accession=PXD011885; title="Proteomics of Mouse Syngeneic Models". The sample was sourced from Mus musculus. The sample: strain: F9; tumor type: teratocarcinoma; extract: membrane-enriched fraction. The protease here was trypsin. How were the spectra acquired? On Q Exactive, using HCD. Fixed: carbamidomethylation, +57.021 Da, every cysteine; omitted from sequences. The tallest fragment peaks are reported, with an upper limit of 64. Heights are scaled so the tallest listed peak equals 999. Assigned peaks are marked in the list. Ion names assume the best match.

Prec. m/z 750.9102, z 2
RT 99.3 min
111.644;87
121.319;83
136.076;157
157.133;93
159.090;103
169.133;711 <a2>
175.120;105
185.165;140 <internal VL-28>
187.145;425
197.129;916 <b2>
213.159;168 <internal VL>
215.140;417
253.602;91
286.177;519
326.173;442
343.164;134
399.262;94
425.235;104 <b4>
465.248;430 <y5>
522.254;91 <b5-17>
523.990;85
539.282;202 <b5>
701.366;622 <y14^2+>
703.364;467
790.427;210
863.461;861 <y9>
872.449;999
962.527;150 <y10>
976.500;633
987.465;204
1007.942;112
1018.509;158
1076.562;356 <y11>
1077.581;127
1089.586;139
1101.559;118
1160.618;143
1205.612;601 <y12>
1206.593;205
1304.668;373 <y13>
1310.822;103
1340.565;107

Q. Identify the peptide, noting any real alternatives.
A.
1. VPVENVLGEVGGGFK: 99%

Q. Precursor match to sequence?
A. Error +5.0 ppm vs. calculated m/z 750.9065.